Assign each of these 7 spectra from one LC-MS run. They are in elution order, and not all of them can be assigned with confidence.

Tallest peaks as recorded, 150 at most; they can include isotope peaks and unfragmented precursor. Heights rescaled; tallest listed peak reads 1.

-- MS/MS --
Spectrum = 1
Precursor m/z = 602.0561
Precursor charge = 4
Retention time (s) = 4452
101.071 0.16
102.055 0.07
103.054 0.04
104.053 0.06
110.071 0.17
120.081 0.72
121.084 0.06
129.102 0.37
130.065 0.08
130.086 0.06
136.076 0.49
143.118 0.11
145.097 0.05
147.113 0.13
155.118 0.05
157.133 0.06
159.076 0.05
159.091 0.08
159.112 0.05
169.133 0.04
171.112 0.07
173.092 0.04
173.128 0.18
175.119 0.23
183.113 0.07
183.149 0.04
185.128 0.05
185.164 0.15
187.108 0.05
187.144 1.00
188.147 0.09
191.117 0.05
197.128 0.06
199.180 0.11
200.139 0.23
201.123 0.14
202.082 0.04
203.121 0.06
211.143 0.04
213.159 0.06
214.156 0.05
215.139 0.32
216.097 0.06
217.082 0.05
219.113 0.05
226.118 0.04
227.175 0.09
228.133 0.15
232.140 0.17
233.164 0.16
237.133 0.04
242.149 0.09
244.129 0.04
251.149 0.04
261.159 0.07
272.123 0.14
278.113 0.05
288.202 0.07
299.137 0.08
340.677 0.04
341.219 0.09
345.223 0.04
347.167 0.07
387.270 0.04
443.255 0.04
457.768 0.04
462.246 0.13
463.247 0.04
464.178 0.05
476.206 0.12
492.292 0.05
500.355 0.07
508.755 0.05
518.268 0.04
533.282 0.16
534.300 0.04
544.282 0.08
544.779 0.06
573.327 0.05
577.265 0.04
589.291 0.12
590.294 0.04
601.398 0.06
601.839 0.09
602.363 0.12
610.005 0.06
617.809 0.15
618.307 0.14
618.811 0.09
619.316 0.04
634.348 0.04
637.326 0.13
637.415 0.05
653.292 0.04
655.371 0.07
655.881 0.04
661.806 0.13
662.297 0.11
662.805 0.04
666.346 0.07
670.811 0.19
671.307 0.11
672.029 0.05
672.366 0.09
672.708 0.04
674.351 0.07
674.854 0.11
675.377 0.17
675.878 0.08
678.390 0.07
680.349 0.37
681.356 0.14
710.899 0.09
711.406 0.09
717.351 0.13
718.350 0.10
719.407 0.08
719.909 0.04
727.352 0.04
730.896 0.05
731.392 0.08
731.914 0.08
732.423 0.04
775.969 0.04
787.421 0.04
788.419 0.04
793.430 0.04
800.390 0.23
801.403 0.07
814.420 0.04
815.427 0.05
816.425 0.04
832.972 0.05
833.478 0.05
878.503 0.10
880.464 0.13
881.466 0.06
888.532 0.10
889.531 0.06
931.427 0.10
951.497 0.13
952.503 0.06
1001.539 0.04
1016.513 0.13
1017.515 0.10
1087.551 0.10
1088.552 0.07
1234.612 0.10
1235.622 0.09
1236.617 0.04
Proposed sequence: VHQK[GG]GGETSTNSIASIFAWTR isolated at M+1 90%
Molecular formula: C104H162N32O34; Calculated mass: 2403.1931 Da; Cleavages seen: 9 of 20
Peak identities: 101.071 -> immonium Q, 102.055 -> immonium E, 110.071 -> immonium H, 120.081 -> immonium F, 121.084 -> immonium F M+1, 159.091 -> immonium W, 175.119 -> y1, 237.133 -> b2, 340.677 -> y5²⁺, 462.246 -> y3, 463.247 -> y3 M+1, 533.282 -> y4, 661.806 -> b12-H2O²⁺, 662.297 -> b12-NH3²⁺, 662.805 -> b12-NH3²⁺ M+1, 670.811 -> b12²⁺, 671.307 -> b12²⁺ M+1, 674.854 -> y12-H2O²⁺, 680.349 -> y5, 681.356 -> y5 M+1, 727.352 -> b13²⁺, 793.430 -> y6, 880.464 -> y7, 881.466 -> y7 M+1, 951.497 -> y8, 952.503 -> y8 M+1

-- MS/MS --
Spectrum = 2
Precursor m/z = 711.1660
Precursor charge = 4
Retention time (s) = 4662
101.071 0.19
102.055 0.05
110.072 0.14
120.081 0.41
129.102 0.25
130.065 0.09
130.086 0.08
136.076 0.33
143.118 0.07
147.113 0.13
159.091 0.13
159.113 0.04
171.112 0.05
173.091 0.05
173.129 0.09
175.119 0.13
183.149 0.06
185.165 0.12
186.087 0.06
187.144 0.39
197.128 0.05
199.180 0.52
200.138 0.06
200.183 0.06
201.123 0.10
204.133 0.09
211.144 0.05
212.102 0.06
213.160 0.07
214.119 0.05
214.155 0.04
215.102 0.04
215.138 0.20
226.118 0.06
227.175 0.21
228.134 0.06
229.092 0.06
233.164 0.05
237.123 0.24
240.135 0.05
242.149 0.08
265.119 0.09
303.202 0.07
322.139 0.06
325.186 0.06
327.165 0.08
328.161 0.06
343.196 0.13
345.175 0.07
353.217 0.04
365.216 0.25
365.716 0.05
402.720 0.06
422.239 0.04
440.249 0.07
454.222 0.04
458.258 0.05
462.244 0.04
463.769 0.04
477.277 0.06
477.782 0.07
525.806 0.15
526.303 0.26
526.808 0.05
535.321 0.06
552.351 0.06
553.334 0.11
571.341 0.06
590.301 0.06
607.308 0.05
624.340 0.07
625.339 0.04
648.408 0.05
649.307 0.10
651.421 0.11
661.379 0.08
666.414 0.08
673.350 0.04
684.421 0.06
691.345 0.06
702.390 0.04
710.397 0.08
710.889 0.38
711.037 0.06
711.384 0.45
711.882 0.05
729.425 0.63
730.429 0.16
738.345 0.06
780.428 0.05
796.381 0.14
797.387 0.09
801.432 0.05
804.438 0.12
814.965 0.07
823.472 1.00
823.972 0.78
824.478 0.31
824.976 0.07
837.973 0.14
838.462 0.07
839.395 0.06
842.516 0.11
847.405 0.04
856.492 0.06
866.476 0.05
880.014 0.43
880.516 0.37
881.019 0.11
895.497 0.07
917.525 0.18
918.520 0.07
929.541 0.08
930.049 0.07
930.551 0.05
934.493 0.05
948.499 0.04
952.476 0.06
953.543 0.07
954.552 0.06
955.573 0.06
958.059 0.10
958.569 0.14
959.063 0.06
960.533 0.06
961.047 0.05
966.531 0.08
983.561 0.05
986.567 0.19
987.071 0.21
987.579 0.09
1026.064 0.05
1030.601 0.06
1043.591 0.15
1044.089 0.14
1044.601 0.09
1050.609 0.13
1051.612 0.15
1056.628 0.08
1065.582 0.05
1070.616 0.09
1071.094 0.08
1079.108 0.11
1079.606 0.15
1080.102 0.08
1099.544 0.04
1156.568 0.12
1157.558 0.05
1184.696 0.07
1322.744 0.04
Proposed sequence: LLGSVTIANGGVLPNIHQTLLPSK[GG]VGK isolated at M+1 99%
Molecular formula: C127H218N36O37; Calculated mass: 2839.6284 Da; Cleavages seen: 17 of 26
Peak identities: 101.071 -> immonium Q, 110.072 -> immonium H, 129.102 -> y1-H2O, 130.086 -> y1-NH3, 143.118 -> int(LG-CO), 147.113 -> y1, 171.112 -> int(LG), 173.129 -> int(VT-CO), 183.149 -> int(LP-CO), 185.165 -> int(VL-CO), 186.087 -> int(AN), 187.144 -> int(TI-CO), 197.128 -> int(TI-H2O), 199.180 -> a2, 200.138 -> int(NI-CO), 200.183 -> a2 M+1, 201.123 -> int(VT), 204.133 -> y2, 211.144 -> int(LP), 212.102 -> int(PN), 213.160 -> int(VL), 214.119 -> int(GGV), 215.138 -> int(TI), 227.175 -> b2, 228.134 -> int(NI), 229.092 -> int(NGG), 303.202 -> y3, 325.186 -> int(LPN), 328.161 -> int(NGGV), 343.196 -> int(QTL), 345.175 -> int(GSVT), 353.217 -> b4-H2O, 365.216 -> y6²⁺, 365.716 -> y6²⁺ M+1, 462.244 -> int(PNIH), 553.334 -> b6-H2O, 571.341 -> b6, 590.301 -> int(PNIHQ), 661.379 -> y11²⁺, 666.414 -> b7-H2O, 684.421 -> b7, 691.345 -> int(PNIHQT), 729.425 -> y6, 730.429 -> y6 M+1, 814.965 -> y14-NH3²⁺, 823.472 -> y14²⁺, 823.972 -> y14²⁺ M+1, 824.478 -> y14²⁺ M+2, 824.976 -> y14²⁺ M+3, 842.516 -> y7, 880.014 -> y15²⁺, 880.516 -> y15²⁺ M+1, 881.019 -> y15²⁺ M+2, 929.541 -> y16²⁺, 930.049 -> y16²⁺ M+1, 930.551 -> y16²⁺ M+2, 958.059 -> y17²⁺, 966.531 -> b11-NH3, 983.561 -> b11, 986.567 -> y18²⁺, 987.071 -> y18²⁺ M+1, 987.579 -> y18²⁺ M+2, 1043.591 -> y19²⁺, 1044.089 -> y19²⁺ M+1, 1056.628 -> y9, 1065.582 -> b12-NH3, 1079.108 -> y20²⁺, 1079.606 -> y20²⁺ M+1, 1080.102 -> y20²⁺ M+2, 1184.696 -> y10

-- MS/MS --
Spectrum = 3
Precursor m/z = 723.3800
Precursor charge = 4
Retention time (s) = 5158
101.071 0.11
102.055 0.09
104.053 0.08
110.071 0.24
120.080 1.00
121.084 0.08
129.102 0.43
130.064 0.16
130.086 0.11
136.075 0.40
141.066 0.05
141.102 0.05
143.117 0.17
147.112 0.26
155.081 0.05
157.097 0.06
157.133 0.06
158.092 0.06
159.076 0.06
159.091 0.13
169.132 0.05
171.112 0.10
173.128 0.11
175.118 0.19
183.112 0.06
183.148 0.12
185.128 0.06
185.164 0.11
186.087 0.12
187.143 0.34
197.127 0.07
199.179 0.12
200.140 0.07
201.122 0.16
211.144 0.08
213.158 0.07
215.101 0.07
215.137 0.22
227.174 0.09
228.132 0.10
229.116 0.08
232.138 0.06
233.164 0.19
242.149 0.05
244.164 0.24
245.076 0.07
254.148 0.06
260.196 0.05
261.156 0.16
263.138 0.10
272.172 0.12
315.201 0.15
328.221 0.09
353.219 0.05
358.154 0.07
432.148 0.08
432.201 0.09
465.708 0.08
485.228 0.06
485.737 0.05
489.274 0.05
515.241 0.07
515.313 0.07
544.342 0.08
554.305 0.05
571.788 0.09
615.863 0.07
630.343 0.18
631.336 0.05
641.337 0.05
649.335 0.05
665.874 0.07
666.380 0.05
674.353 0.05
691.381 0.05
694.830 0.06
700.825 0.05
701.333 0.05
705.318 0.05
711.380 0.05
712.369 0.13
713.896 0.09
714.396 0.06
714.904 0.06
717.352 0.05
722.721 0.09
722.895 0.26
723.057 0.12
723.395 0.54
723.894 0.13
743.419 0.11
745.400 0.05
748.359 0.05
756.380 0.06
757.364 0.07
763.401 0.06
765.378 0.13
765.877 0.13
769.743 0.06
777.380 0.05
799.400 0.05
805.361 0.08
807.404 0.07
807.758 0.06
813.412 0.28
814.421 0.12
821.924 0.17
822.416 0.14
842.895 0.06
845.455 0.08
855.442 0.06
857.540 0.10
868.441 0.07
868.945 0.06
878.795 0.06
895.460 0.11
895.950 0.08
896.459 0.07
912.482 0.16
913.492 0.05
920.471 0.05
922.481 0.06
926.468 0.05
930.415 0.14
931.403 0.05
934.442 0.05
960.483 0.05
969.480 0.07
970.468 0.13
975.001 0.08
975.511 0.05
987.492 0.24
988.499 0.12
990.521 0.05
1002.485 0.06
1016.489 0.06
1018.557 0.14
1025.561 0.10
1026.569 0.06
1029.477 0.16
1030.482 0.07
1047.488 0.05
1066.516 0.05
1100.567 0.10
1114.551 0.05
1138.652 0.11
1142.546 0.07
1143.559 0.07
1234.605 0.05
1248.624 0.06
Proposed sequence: KAFEEAEK[GG]NAPSIIFIDEIDSIAPK isolated at M+1 80% / K[GG]AFEEAEKNAPSIIFIDEIDSIAPK isolated at M+1 15%
Too few site-determining ions to place the modification firmly.
Peak identities (best match): 102.055 -> immonium E, 120.080 -> immonium F, 121.084 -> immonium F M+1, 129.102 -> y1-H2O, 130.086 -> y1-NH3, 147.112 -> y1, 183.112 -> b2-NH3, 200.140 -> b2, 244.164 -> y2, 315.201 -> y3, 485.737 -> y9-NH3²⁺, 515.241 -> b8-H2O²⁺, 515.313 -> y5, 630.343 -> y6, 743.419 -> y7, 756.380 -> b13-H2O²⁺, 765.378 -> b13²⁺, 765.877 -> b13²⁺ M+1, 805.361 -> b7, 813.412 -> b14-NH3²⁺, 821.924 -> b14²⁺, 855.442 -> y8-NH3, 895.460 -> b15²⁺, 969.480 -> y9-H2O, 970.468 -> y9-NH3, 987.492 -> y9, 988.499 -> y9 M+1, 1029.477 -> b8-H2O, 1030.482 -> b8-H2O M+1, 1047.488 -> b8, 1100.567 -> y10, 1143.559 -> b9-H2O

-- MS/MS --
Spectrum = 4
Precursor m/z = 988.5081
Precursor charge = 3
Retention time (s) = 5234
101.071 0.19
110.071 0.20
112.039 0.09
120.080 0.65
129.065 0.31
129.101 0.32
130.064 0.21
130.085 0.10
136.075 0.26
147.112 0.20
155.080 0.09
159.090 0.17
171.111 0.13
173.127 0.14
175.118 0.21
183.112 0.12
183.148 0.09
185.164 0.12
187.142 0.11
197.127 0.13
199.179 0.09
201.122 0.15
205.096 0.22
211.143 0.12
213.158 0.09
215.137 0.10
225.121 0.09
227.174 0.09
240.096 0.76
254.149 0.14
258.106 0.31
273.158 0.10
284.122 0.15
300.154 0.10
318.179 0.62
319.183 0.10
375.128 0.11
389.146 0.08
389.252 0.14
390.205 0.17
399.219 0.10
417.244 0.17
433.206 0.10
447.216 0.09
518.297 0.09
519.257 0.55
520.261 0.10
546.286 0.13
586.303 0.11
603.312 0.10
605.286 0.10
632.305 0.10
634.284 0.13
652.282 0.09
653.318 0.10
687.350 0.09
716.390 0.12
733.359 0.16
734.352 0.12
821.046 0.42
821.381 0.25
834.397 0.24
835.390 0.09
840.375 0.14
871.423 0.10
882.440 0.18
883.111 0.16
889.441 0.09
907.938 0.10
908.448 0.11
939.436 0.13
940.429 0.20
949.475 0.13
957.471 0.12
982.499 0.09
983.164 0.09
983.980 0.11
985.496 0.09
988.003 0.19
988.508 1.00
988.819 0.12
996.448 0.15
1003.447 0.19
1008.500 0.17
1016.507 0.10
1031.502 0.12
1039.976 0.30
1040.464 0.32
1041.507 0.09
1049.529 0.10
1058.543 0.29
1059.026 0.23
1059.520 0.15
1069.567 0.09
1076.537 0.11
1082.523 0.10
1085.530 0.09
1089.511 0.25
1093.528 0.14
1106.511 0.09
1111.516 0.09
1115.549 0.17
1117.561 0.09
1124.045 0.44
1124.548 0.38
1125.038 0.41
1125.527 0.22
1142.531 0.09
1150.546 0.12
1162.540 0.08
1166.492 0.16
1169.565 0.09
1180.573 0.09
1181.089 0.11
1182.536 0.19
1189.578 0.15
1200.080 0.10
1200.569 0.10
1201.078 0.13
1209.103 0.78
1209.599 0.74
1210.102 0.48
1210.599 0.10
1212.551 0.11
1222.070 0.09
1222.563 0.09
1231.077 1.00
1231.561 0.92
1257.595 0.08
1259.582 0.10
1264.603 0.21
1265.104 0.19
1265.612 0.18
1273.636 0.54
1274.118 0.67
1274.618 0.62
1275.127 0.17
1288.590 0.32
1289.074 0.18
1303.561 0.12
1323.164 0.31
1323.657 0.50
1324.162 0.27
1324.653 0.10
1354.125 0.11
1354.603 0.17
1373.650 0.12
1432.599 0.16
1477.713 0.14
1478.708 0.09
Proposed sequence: FGIVEGLMTTVHSITATQK[GG]TVDGPSMK isolated at M+1 99%
Molecular formula: C128H212N34O42S2; Calculated mass: 2961.4940 Da; Cleavages seen: 17 of 26
Peak identities: 101.071 -> immonium Q, 110.071 -> immonium H, 120.080 -> immonium F, 129.101 -> y1-H2O, 130.085 -> y1-NH3, 147.112 -> y1, 205.096 -> b2, 300.154 -> int(EGL), 318.179 -> b3, 319.183 -> b3 M+1, 389.252 -> a4, 399.219 -> int(GIVE), 417.244 -> b4, 433.206 -> int(MTTV), 518.297 -> a5, 519.257 -> y5, 520.261 -> y5 M+1, 546.286 -> b5, 603.312 -> b6, 634.284 -> y6, 653.318 -> y11²⁺, 716.390 -> b7, 733.359 -> y7, 834.397 -> y8, 882.440 -> y24³⁺, 907.938 -> y16²⁺, 957.471 -> y17²⁺, 982.499 -> parent-NH3³⁺, 1031.502 -> b10-H2O, 1049.529 -> b10, 1058.543 -> y19²⁺, 1076.537 -> y9, 1115.549 -> y20-NH3²⁺, 1124.045 -> y20²⁺, 1124.548 -> y20²⁺ M+1, 1180.573 -> y21²⁺, 1209.103 -> y22²⁺, 1209.599 -> y22²⁺ M+1, 1210.102 -> y22²⁺ M+2, 1210.599 -> y22²⁺ M+3, 1264.603 -> y23-H2O²⁺, 1265.104 -> y23-H2O²⁺ M+1, 1265.612 -> y23-H2O²⁺ M+2, 1273.636 -> y23²⁺, 1288.590 -> y11-NH3, 1323.164 -> y24²⁺, 1323.657 -> y24²⁺ M+1, 1324.162 -> y24²⁺ M+2, 1324.653 -> y24²⁺ M+3, 1477.713 -> y13, 1478.708 -> y13 M+1

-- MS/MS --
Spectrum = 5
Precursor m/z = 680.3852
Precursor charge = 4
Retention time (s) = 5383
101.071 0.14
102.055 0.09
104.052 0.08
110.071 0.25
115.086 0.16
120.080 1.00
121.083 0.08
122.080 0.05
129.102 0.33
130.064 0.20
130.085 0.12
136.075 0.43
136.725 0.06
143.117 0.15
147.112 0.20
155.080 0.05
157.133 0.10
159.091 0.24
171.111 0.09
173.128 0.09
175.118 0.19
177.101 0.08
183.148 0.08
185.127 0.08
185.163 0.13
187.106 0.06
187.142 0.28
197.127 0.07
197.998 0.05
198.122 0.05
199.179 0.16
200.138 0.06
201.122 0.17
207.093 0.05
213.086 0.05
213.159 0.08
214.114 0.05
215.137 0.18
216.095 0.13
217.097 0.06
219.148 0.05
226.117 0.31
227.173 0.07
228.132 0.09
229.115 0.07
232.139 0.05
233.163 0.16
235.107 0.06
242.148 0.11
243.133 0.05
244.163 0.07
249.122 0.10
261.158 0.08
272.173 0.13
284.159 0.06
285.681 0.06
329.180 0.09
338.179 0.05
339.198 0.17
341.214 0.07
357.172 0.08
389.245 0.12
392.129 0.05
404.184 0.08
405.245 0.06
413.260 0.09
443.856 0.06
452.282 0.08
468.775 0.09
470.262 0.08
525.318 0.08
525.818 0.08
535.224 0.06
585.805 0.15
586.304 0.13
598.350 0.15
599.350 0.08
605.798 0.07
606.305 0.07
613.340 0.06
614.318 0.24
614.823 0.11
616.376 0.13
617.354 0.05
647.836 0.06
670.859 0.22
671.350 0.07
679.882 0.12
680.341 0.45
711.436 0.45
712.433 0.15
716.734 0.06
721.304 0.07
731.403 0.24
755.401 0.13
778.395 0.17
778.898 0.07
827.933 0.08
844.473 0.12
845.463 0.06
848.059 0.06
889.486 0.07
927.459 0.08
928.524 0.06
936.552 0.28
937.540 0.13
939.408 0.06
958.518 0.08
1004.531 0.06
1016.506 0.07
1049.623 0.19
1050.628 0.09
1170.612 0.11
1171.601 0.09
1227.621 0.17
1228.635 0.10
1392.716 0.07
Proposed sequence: KLQDILPQIISQLGPDNLDNLK[GG]K isolated at M+1 95%
Molecular formula: C120H205N33O38; Calculated mass: 2716.5123 Da; Cleavages seen: 14 of 22
Peak identities: 101.071 -> immonium Q, 129.102 -> y1-H2O, 130.085 -> y1-NH3, 147.112 -> y1, 329.180 -> int(ISQ), 339.198 -> int(LPQ), 357.172 -> int(LQD), 389.245 -> y2, 452.282 -> int(ILPQ), 468.775 -> b8²⁺, 525.318 -> b9²⁺, 525.818 -> b9²⁺ M+1, 585.805 -> y9²⁺, 586.304 -> y9²⁺ M+1, 598.350 -> b5, 599.350 -> b5 M+1, 605.798 -> y10-NH3²⁺, 606.305 -> y10-NH3²⁺ M+1, 614.318 -> y10²⁺, 614.823 -> y10²⁺ M+1, 616.376 -> y4, 670.859 -> y11²⁺, 711.436 -> b6, 731.403 -> y5, 778.395 -> y13²⁺, 778.898 -> y13²⁺ M+1, 844.473 -> y6, 928.524 -> b17-H2O²⁺, 936.552 -> b8, 937.540 -> b17²⁺, 958.518 -> y7, 1049.623 -> b9, 1050.628 -> b9 M+1, 1170.612 -> y9, 1227.621 -> y10, 1228.635 -> y10 M+1

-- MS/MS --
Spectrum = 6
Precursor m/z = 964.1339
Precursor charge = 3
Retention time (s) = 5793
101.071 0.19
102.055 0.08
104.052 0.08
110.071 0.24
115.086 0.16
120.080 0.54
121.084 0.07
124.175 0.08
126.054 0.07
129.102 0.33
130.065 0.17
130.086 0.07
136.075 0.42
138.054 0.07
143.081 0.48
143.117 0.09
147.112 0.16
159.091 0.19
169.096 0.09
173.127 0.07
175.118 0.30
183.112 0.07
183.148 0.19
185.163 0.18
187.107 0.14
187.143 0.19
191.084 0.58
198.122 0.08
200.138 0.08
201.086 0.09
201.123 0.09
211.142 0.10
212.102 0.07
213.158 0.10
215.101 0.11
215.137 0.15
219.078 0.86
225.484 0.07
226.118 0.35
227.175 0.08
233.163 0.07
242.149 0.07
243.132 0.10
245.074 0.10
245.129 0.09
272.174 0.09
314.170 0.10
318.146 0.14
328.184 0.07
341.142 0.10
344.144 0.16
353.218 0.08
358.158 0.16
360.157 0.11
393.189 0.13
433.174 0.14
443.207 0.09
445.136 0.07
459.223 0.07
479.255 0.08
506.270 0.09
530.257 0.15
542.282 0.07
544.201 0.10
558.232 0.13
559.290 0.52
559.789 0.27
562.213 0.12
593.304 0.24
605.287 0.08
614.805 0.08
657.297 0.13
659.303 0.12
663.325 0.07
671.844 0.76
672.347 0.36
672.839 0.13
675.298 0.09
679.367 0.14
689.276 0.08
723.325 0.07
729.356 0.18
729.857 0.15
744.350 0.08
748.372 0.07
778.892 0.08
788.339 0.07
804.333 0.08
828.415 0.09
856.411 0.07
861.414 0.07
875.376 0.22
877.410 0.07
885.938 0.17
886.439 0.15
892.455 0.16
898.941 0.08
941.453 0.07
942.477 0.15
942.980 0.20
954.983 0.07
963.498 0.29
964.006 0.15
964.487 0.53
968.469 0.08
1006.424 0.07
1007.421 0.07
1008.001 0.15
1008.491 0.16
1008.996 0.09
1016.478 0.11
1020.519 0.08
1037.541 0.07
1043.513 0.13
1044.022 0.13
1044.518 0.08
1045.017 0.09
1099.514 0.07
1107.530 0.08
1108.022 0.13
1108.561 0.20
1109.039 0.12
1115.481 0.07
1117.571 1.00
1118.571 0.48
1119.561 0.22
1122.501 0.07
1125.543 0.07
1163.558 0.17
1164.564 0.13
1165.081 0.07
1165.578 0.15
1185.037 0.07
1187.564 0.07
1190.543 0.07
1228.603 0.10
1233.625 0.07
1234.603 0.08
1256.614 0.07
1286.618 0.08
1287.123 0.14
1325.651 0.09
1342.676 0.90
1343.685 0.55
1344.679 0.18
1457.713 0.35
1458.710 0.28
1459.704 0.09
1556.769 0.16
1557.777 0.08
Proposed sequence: SMVDELEAMLDVVDPQPQGK[GG]SLSMR isolated at M+1 99%
Molecular formula: C120H201N33O43S3; Calculated mass: 2888.3718 Da; Cleavages seen: 19 of 24
Peak identities: 101.071 -> immonium Q, 102.055 -> immonium E, 104.052 -> immonium M, 173.127 -> int(SL-CO), 175.118 -> y1, 183.112 -> int(SL-H2O), 187.107 -> int(VD-CO), 191.084 -> a2, 198.122 -> int(PQ-CO), 201.086 -> int(EA), 201.123 -> int(SL), 215.101 -> int(VD), 215.137 -> int(EL-CO), 219.078 -> b2, 226.118 -> int(PQ), 243.132 -> int(EL), 245.074 -> int(DE), 245.129 -> y4-NH3²⁺, 314.170 -> int(LEA), 318.146 -> b3, 328.184 -> int(LDV), 341.142 -> int(DPQ), 344.144 -> int(VDE), 358.158 -> int(DEL), 360.157 -> int(MLD), 393.189 -> y3, 433.174 -> b4, 443.207 -> int(ELEA), 459.223 -> int(MLDV), 506.270 -> y4, 544.201 -> b5-H2O, 559.290 -> y9²⁺, 559.789 -> y9²⁺ M+1, 562.213 -> b5, 593.304 -> y5, 614.805 -> y10-NH3²⁺, 663.325 -> y11-NH3²⁺, 671.844 -> y11²⁺, 672.347 -> y11²⁺ M+1, 675.298 -> b6, 729.356 -> y12²⁺, 729.857 -> y12²⁺ M+1, 778.892 -> y13²⁺, 804.333 -> b7, 875.376 -> b8, 885.938 -> y15²⁺, 886.439 -> y15²⁺ M+1, 892.455 -> y7, 942.477 -> y16²⁺, 942.980 -> y16²⁺ M+1, 1006.424 -> b9, 1007.421 -> b9 M+1, 1008.001 -> y17²⁺, 1020.519 -> y8, 1043.513 -> y18²⁺, 1044.022 -> y18²⁺ M+1, 1044.518 -> y18²⁺ M+2, 1045.017 -> y18²⁺ M+3, 1117.571 -> y9, 1118.571 -> y9 M+1, 1228.603 -> y10-NH3, 1286.618 -> y22²⁺, 1287.123 -> y22²⁺ M+1, 1325.651 -> y11-NH3, 1342.676 -> y11, 1343.685 -> y11 M+1, 1344.679 -> y11 M+2, 1457.713 -> y12, 1458.710 -> y12 M+1, 1459.704 -> y12 M+2, 1556.769 -> y13, 1557.777 -> y13 M+1

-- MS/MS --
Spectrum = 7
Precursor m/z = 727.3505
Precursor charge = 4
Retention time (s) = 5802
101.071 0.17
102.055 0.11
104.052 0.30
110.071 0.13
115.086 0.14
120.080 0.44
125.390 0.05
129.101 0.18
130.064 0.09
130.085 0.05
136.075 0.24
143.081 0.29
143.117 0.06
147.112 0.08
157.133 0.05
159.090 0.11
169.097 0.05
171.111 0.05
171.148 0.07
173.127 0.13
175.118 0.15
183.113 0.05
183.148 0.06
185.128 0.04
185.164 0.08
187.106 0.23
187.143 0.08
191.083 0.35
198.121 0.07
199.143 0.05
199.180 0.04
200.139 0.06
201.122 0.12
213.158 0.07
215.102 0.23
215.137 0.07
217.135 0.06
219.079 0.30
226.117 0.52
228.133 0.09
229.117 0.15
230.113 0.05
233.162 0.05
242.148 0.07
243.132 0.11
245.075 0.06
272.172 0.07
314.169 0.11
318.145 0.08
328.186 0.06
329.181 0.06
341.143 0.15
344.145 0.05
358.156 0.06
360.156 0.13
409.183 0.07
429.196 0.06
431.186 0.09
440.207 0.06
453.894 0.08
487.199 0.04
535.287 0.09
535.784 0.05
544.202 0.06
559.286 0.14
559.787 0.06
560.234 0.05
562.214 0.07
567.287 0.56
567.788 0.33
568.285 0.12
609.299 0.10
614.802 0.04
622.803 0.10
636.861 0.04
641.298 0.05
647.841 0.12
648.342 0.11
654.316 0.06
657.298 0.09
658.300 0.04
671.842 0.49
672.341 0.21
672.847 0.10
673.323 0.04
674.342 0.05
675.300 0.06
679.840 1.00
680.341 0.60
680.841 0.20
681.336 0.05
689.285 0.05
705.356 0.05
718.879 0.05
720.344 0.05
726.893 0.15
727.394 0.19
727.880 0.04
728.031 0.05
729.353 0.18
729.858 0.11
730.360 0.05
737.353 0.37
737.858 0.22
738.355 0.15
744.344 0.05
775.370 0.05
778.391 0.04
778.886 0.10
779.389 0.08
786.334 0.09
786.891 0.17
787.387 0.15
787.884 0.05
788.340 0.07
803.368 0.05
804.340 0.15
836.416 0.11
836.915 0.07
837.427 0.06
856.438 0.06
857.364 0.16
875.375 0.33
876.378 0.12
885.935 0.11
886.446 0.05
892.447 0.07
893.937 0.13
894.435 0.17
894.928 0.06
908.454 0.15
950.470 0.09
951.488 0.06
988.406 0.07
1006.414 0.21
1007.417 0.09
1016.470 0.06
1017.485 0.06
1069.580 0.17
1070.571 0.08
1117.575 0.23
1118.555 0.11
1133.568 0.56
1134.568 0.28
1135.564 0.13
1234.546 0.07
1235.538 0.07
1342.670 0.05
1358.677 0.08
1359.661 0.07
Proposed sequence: SMVDELEAMLDVVDPQPQGK[GG]SLSM[Oxidation]R isolated at M+1 99%
Molecular formula: C120H201N33O44S3; Calculated mass: 2904.3667 Da; Cleavages seen: 17 of 24
Peak identities: 101.071 -> immonium Q, 102.055 -> immonium E, 104.052 -> immonium M, 171.148 -> int(VV-CO), 173.127 -> int(SL-CO), 175.118 -> y1, 183.113 -> int(SL-H2O), 187.106 -> int(VD-CO), 191.083 -> a2, 198.121 -> int(PQ-CO), 199.143 -> int(VV), 201.122 -> int(SL), 215.102 -> int(VD), 215.137 -> int(EL-CO), 219.079 -> b2, 226.117 -> int(PQ), 229.117 -> int(LD), 243.132 -> int(EL), 245.075 -> int(DE), 314.169 -> int(LEA), 318.145 -> b3, 328.186 -> int(LDV), 341.143 -> int(DPQ), 344.145 -> int(VDE), 358.156 -> int(DEL), 360.156 -> int(MLD), 409.183 -> y3, 429.196 -> int(DVVD), 487.199 -> int(DELE), 535.287 -> y9-CH4SO²⁺, 535.784 -> y9-CH4SO²⁺ M+1, 544.202 -> b5-H2O, 562.214 -> b5, 567.287 -> y9²⁺, 567.788 -> y9²⁺ M+1, 568.285 -> y9²⁺ M+2, 609.299 -> y5, 622.803 -> y10-NH3²⁺, 647.841 -> y11-CH4SO²⁺, 648.342 -> y11-CH4SO²⁺ M+1, 675.300 -> b6, 679.840 -> y11²⁺, 680.341 -> y11²⁺ M+1, 680.841 -> y11²⁺ M+2, 705.356 -> y12-CH4SO²⁺, 737.353 -> y12²⁺, 737.858 -> y12²⁺ M+1, 738.355 -> y12²⁺ M+2, 786.334 -> b7-H2O, 786.891 -> y13²⁺, 787.387 -> y13²⁺ M+1, 787.884 -> y13²⁺ M+2, 804.340 -> b7, 836.416 -> y14²⁺, 836.915 -> y14²⁺ M+1, 857.364 -> b8-H2O, 875.375 -> b8, 876.378 -> b8 M+1, 893.937 -> y15²⁺, 894.435 -> y15²⁺ M+1, 908.454 -> y7, 950.470 -> y16²⁺, 988.406 -> b9-H2O, 1006.414 -> b9, 1007.417 -> b9 M+1, 1133.568 -> y9, 1134.568 -> y9 M+1, 1135.564 -> y9 M+2, 1358.677 -> y11

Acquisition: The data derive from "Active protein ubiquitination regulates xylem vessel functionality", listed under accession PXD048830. The biological source of the sample is Arabidopsis thaliana. Arabidopsis seedlings carrying inducible VND7-VP16-GR, vector control, and seiv6 or seiv9 suppressor mutants were treated with dexamethasone or DMSO for 6 h. Ubiquitinated peptides were enriched and profiled to see how VND7 induction changes ubiquitination and how seiv mutations disturb it. The sample: material: seedling; treatment: dexamethasone (DEX); dose: 10 uM; time: 6 h; medium: Murashige and Skoog medium; extract: ubiquitin remnant (K-ε-GG) peptide immunoprecipitation. Proteins were digested with trypsin. Mass spectrometer Q Exactive Plus, fragmentation HCD.